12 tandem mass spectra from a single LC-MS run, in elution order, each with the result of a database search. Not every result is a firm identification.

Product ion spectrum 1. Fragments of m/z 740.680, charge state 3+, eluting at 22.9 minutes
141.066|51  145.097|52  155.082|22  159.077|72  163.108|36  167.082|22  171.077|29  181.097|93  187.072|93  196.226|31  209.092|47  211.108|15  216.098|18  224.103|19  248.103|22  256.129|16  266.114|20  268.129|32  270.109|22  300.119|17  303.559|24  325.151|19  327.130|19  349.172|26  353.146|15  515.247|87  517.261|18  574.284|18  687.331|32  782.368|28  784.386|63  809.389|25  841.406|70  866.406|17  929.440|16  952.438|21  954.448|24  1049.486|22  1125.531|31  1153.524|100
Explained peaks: none
ID: unknown
Precursor neutral mass: 2219.018 Da

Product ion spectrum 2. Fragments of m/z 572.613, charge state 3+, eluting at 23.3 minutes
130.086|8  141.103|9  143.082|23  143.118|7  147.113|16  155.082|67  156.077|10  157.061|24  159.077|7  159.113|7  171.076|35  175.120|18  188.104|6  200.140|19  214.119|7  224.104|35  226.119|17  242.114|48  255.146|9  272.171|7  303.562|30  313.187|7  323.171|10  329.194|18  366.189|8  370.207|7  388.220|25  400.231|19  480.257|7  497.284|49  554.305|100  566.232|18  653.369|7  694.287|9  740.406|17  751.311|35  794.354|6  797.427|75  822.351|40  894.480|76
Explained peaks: internal PG at 155.082, y1 at 175.120, internal PGS-H2O at 224.104, internal GAP at 226.119, internal PGS at 242.114, y2-NH3 at 255.146, y2 at 272.171, internal PAGP at 323.171, y3 at 329.194, y4 at 400.231, y5-NH3 at 480.257, y5 at 497.284, y6 at 554.305, b6 at 566.232, y7 at 653.369, b7 at 694.287, y8 at 740.406, b8 at 751.311, a9 at 794.354, y9 at 797.427, b9 at 822.351, y10 at 894.480
ID: AGQHGDQGAPGSVGPAGPR
Certainty: 99%
Elemental formula: C70H110N26O25; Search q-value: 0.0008; Precursor neutral mass: 1714.817 Da; Peptide ends: one end was not made by the enzyme; Order not fixed by the main ion series: A1-D6

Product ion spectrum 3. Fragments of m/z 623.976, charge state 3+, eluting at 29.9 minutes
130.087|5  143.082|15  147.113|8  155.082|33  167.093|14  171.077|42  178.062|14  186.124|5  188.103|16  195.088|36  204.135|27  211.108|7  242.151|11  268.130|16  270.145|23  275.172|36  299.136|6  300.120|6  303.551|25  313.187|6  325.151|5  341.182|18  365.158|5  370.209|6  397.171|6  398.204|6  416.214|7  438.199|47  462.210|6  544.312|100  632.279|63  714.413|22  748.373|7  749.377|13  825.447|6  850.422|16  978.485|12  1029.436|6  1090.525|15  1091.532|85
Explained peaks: y1-NH3 at 130.087, internal P(ox)G-CO at 143.082, y1 at 147.113, internal GP at 155.082, a2 at 167.093, internal P(ox)G at 171.077, y2-H2O at 186.124, b2 at 195.088, y2 at 204.135, internal PP(ox) at 211.108, internal P(ox)GP at 268.130, internal P(ox)GV at 270.145, y3 at 275.172, internal P(ox)GE at 300.120, internal GPP(ox)G at 325.151, internal GLP(ox)G at 341.182, b4 at 365.158, internal PP(ox)GE at 397.171, internal P(ox)GVAG at 398.204, internal P(ox)GPP(ox)G at 438.199, b5 at 462.210, y6 at 544.312, b7 at 632.279, y8 at 714.413, y9-NH3 at 825.447
ID: GHP(ox)GPP(ox)GPP(ox)GEQGLP(ox)GVAGK
Certainty: 35%
Other possibilities: other (65%)
Precursor neutral mass: 1868.906 Da

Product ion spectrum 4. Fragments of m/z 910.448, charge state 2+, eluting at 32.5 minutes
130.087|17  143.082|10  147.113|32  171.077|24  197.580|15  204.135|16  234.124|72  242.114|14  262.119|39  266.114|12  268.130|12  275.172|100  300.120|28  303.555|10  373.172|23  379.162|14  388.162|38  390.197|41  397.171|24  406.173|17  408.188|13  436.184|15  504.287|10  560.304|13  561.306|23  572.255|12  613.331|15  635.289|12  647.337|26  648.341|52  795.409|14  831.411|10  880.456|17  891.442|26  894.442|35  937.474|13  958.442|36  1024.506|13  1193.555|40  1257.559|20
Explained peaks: y1-NH3 at 130.087, y1 at 147.113, y2 at 204.135, internal SGP at 242.114, internal GPP(ox) at 268.130, y3 at 275.172, b5-H2O at 408.188, y7 at 613.331, y19++ at 831.411, y10 at 880.456, y11 at 937.474, y12 at 1024.506
ID: TGPP(ox)GP(ox)SGISGPP(ox)GPP(ox)GAAGK
Certainty: 30%
Other possibilities: other (70%)
Precursor neutral mass: 1818.881 Da

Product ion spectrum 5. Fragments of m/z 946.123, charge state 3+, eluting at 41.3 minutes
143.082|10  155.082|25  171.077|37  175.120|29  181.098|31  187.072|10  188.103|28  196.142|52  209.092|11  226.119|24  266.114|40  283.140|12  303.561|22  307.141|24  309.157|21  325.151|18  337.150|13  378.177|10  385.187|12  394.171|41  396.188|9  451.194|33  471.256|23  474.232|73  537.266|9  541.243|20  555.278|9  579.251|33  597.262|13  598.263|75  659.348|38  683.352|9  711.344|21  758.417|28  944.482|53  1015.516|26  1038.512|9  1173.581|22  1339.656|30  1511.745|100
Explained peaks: internal GP(ox)-CO at 143.082, internal GP at 155.082, internal GP(ox) at 171.077, y1 at 175.120, y3++ at 181.098, b2 at 187.072, internal GPA at 226.119, internal QGP at 283.140, internal P(ox)GPAG at 396.188, b5-H2O at 451.194, y4 at 474.232, b7-H2O at 579.251, b7 at 597.262, y6 at 659.348, y7 at 758.417, y9 at 944.482, y10 at 1015.516, y12 at 1173.581, y16 at 1511.745
ID: GEQGPAGP(ox)P(ox)GFQGLP(ox)GPAGTAGEVGKP(ox)GER
Certainty: 35%
Other possibilities: other (65%)
Precursor neutral mass: 2835.347 Da

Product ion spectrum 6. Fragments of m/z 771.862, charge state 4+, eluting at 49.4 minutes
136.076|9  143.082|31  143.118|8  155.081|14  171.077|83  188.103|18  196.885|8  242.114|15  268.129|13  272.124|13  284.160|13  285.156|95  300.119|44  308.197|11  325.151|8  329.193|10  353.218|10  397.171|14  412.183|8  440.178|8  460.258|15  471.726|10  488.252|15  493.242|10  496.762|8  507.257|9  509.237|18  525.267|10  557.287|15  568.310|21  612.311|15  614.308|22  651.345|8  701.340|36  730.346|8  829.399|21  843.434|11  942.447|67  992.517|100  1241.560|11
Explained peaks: a2 at 143.118, internal GAP(ox) at 242.114, internal P(ox)GP at 268.129, b3 at 284.160, internal GEP(ox) at 300.119, internal GP(ox)PG at 325.151, y3 at 329.193, internal P(ox)PGE at 397.171, y10++ at 471.726, internal P(ox)GPPGA at 493.242, y5 at 557.287, y6 at 614.308, y7 at 701.340, y9 at 829.399, y10 at 942.447, y13 at 1241.560
ID: GLP(ox)GPPGAP(ox)GPQGFQGP(ox)PGEP(ox)GEP(ox)GASGPMGPR
Certainty: 5%
Other possibilities: GLP(ox)GPPGAPGPQGFQGP(ox)P(ox)GEP(ox)GEP(ox)GASGPMGPR (5%); GLP(ox)GP(ox)PGAPGPQGFQGPP(ox)GEP(ox)GEP(ox)GASGPMGPR (5%); GLP(ox)GPP(ox)GAPGPQGFQGP(ox)PGEP(ox)GEP(ox)GASGPMGPR (5%); other (80%)
Localization is not certain.
Precursor neutral mass: 3083.419 Da

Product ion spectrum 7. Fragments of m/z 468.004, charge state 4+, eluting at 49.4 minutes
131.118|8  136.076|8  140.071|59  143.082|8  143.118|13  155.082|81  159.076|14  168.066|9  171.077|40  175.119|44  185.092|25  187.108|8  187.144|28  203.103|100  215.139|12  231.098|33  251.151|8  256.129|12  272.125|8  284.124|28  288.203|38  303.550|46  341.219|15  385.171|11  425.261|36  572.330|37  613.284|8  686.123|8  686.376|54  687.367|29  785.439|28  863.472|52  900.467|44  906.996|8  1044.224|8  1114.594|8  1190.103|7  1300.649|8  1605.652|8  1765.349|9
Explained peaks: internal PG at 155.082, y1 at 175.119, internal TL-CO at 187.144, a2 at 203.103, internal TL at 215.139, b2 at 231.098, internal HL at 251.151, internal PGE at 284.124, y2 at 288.203, internal PGET at 385.171, y3 at 425.261, y4 at 572.330, internal PGETLN(deam) at 613.284, y5 at 686.376, y6 at 785.439, y7 at 900.467, y9 at 1114.594, y11 at 1300.649
ID: TELKPGETLN(deam)VNFHLR
Certainty: 98%
Elemental formula: C83H133N23O26; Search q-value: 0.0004; Precursor neutral mass: 1867.987 Da; Order not fixed by the main ion series: T1-E2, L3-P5, G6-E7, T8-L9

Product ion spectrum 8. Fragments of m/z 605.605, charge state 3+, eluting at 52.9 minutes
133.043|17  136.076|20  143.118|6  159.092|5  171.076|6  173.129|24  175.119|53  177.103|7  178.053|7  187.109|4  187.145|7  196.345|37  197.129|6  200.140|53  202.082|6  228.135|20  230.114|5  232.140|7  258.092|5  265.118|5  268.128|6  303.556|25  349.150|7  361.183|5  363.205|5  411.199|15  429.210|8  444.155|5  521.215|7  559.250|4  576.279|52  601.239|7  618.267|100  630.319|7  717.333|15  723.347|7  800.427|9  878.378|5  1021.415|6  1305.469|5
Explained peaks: immonium C(cam) at 133.043, y1 at 175.119, internal VS at 187.109, internal VP at 197.129, a2 at 200.140, internal SN at 202.082, b2 at 228.135, internal PC(cam) at 258.092, internal SNF at 349.150, y3 at 361.183, b4-H2O at 411.199, b4 at 429.210, internal PC(cam)AD at 444.155, y4 at 521.215, b5-NH3 at 559.250, b5 at 576.279, y5-NH3 at 601.239, y5 at 618.267, y6 at 717.333, b6 at 723.347, y9 at 1021.415
ID: (cam)-AVSNFFAGSC(cam)VPC(cam)ADR
Certainty: 75%
Other possibilities: other (25%)
Precursor neutral mass: 1813.793 Da

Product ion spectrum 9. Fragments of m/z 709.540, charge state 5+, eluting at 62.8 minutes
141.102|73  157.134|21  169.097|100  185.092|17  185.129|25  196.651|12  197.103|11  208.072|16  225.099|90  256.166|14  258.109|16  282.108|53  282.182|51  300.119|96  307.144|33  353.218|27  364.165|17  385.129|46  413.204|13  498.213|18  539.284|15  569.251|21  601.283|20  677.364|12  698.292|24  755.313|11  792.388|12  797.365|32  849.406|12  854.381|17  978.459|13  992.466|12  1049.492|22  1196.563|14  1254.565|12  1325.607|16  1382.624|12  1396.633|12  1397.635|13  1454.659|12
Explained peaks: none
ID: none found
Precursor neutral mass: 3542.664 Da

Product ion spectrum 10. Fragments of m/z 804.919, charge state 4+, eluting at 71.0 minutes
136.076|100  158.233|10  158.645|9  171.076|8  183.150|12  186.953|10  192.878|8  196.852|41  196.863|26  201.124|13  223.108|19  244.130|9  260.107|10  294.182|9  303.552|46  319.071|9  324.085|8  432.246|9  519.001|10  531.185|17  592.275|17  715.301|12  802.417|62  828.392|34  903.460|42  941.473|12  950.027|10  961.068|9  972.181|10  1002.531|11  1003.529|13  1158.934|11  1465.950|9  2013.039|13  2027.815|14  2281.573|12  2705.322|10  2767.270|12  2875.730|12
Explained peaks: immonium Y at 136.076, internal VT at 201.124, y2-H2O at 244.130, internal C(cam)V at 260.107, y4 at 432.246, b4 at 531.185, y5 at 592.275, b6 at 715.301, y7 at 802.417, b7 at 828.392, y8 at 903.460, b8 at 941.473, y9 at 1002.531, y9 isotope at 1003.529
ID: YN(deam)HDIALLELDKPLTLNSYVTPIC(cam)VADK
Certainty: 85%
Other possibilities: other (15%)
Elemental formula: C145H230N34O46S; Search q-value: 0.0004; Precursor neutral mass: 3215.647 Da; Order not fixed by the main ion series: Y1-D4, I5-A6, E9-Y19, P22-I23, V25-K28

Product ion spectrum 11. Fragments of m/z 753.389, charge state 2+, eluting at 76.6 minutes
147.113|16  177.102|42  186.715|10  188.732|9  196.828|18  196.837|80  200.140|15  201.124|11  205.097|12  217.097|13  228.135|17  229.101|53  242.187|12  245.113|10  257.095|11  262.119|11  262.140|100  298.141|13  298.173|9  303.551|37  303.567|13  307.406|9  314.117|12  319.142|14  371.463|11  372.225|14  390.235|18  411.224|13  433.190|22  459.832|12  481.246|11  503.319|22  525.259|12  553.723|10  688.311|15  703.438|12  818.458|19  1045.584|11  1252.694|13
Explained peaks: y1 at 147.113, internal GF-CO at 177.102, internal NL-CO at 200.140, internal LS at 201.124, internal GF at 205.097, internal NL at 228.135, a2 at 229.101, internal LK at 242.187, y2-NH3 at 245.113, b2 at 257.095, internal FN at 262.119, y2 at 262.140, b3 at 314.117, internal GFN at 319.142, y3-H2O at 372.225, y3 at 390.235, y4 at 503.319, b6 at 688.311, y6 at 703.438, y7 at 818.458, y9 at 1045.584
ID: C(pyrocam)LGFNLDLSLKDK
Certainty: 70%
Other possibilities: other (30%)
Precursor neutral mass: 1504.763 Da

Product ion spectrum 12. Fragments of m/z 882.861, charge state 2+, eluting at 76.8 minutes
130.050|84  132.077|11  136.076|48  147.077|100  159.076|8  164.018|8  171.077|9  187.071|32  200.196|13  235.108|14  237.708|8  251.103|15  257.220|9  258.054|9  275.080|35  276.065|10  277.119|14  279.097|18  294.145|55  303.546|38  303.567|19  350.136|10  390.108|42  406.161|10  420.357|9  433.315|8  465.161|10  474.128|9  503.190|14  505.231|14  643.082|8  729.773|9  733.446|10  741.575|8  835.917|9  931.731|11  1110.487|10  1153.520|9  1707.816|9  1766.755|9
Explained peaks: y1-NH3 at 130.050, immonium Y at 136.076, y1 at 147.077, internal GE-CO at 159.076, internal GE at 187.071, internal YD-CO at 251.103, b2-NH3 at 258.054, b2 at 275.080, internal C(cam)D at 276.065, y2-NH3 at 277.119, internal YD at 279.097, y2 at 294.145, internal GEY at 350.136, b3 at 390.108, internal FEE at 406.161, internal GEYD at 465.161, b4 at 503.190, internal DLFE at 505.231
ID: NC(cam)DLFEEVGEYDFQ
Certainty: 90%
Elemental formula: C77H105N17O29S; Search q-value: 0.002; Precursor neutral mass: 1763.707 Da; Peptide ends: one end was not made by the enzyme; Order not fixed by the main ion series: N1-C2, F5-D12

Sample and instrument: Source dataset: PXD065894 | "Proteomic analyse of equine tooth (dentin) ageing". The sample was sourced from Equus caballus. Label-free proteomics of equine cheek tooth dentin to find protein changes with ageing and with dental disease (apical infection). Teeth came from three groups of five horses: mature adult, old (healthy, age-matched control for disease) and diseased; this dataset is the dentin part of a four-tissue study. Experimental condition: material: dentin. Digestion enzyme: trypsin. Spectrometer: Q Exactive HF.